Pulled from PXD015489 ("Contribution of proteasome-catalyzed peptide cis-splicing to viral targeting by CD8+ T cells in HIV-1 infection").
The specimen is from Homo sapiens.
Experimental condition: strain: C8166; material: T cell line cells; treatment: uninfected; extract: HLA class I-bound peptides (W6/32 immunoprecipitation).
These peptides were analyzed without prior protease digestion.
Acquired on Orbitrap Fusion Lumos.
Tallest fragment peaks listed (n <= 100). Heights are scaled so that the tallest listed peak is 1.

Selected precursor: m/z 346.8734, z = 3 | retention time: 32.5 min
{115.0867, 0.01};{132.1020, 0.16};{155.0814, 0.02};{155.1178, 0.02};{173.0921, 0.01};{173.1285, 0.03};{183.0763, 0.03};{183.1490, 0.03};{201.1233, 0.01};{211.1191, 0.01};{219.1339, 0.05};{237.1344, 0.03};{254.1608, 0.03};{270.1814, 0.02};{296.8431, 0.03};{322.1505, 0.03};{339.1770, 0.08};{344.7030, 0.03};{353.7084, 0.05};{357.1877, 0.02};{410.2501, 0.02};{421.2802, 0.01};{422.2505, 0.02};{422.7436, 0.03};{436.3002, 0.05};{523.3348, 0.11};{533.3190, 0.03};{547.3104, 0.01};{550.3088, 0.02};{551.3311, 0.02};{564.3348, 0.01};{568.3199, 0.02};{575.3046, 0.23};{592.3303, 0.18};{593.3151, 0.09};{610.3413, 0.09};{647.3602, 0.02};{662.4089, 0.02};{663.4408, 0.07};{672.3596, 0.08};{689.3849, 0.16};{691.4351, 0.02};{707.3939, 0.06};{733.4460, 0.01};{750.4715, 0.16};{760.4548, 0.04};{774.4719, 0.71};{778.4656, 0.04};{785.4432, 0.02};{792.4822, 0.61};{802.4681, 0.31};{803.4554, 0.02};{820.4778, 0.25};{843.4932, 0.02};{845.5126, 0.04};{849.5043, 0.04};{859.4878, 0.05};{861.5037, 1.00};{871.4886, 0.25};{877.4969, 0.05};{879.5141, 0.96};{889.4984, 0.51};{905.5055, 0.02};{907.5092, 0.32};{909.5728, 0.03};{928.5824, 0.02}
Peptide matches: {"EARPRPLSL": "confident"}
Modifications: none; Calculated monoisotopic mass: 1037.5982 Da; From protein: Peroxisome proliferator-activated receptor gamma coactivator-related protein 1 (PPRC1, Q5VV67); Stretches of unproven order: E1-R3, P4-R5
Peaks accounted for: y1 = 132.10, y2 = 219.13, b3 = 357.19, b5 = 610.34, b6 = 707.39, b7 = 820.48, b8 = 907.51, y2-H2O = 201.12, b2-H2O = 183.08, b3-H2O = 339.18, b5-H2O = 592.33, b5-NH3 = 593.32, b6-H2O = 689.38, b7-H2O = 802.47, b7-NH3 = 803.46, b8-H2O = 889.50, a2 = 173.09, a7 = 792.48, a8 = 879.51, internal PRPLS = 551.33